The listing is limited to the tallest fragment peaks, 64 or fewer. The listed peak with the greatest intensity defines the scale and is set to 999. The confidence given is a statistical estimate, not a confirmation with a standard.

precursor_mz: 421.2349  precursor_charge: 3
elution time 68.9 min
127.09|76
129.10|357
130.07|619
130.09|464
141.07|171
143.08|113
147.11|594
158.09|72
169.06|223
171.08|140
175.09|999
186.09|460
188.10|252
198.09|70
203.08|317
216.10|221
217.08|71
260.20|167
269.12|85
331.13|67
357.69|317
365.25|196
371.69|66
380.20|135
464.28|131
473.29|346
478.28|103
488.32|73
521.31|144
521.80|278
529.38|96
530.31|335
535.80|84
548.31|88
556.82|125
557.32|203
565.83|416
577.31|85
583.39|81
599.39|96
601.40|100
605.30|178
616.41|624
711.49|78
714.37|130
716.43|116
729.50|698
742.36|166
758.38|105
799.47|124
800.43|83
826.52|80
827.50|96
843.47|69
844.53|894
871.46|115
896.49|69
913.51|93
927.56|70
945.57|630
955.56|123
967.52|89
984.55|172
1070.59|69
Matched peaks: y1 +K = 147.11 | y2 +L = 260.20 | y4 +RL = 529.38 | y5 +S = 616.41 | y6 +L = 729.50 | y6^2 = 365.25 | y7 +D = 844.53 | y8 +T = 945.57 | y8^2 = 473.29 | y9^2 +N = 530.31 | y10^2 +A = 565.83 | b2 +MA = 203.08 | y1-18 = 129.10 | y1-17 = 130.09 | y5-17 = 599.39 | y6-18 = 711.49 | y7-18 = 826.52 | y7-17 = 827.50 | y8-18 = 927.56 | y8-18^2 = 464.28 | y9-18^2 = 521.31 | y9-17^2 = 521.80 | y10-18^2 = 556.82 | y10-17^2 = 557.32 | a2 = 175.09 | AN-28 internal = 158.09 | AN internal = 186.09 | NT-28 internal = 188.10 | NT-18 internal = 198.09 | NT internal = 216.10 | TD internal = 217.08 | NTD internal = 331.13
Potential peptides:
- MANTDLSRLLK | 0.99
Precursor mass error: -2.5 ppm
From protein: 60S ribosomal protein L4 (LOC113508986, A0A7E5X5U8)
Position in protein: 287-297
Species: Trichoplusia ni
Precursor neutral mass: 1260.683 Da

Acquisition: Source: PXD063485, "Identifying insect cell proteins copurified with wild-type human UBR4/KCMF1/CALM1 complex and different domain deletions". The sample analysed here came from Trichoplusia ni. Complexes overexpressed in High Five cells, purified by HisTrap and size-exclusion chromatography; in-solution urea denaturation, DTT/IAA, digestion with trypsin, LysC or AspN (semi-specific N-terminal search); Orbitrap Exploris 480. Recorded for this sample: strain: High Five cells; material: purified recombinant human UBR4/KCMF1/CALM1 complex with copurified insect proteins; extract: HisTrap affinity and size-exclusion purification. enzyme=trypsin. Mass spectrometer: Orbitrap Exploris 480. Fragmentation method: HCD.